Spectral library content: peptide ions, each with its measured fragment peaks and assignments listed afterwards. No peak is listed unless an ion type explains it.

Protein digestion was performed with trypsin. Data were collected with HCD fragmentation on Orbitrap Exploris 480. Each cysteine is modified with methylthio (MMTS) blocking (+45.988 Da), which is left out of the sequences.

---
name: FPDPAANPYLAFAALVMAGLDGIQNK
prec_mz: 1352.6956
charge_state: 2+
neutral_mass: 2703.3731
m_z: [240.133, 261.157, 354.178, 452.215, 528.244, 559.319, 566.257, 599.289, 674.348, 685.336, 696.306, 713.324, 787.432, 844.447, 915.485, 1046.530, 1145.599, 1230.635, 1258.694, 1286.643, 1329.721, 1400.746, 1547.830, 1618.871, 1992.057]
abundance: [14, 13, 19, 20, 13, 35, 14, 14, 22, 14, 33, 56, 13, 34, 28, 39, 24, 100, 19, 35, 22, 24, 24, 13, 30]
annotation: ["int(PAA)", "y2+", "int(PAAN)", "int(PDPAA)", "b5+", "y5+", "int(PDPAAN)", "b6+", "y6+", "a7+", "b7-NH3+", "b7+", "y7+", "y8+", "y9+", "y10+", "y11+", "y24++", "y12+", "b12-H2O+", "y13+", "y14+", "y15+", "y16+", "y19+"]
Estimated probability: 99%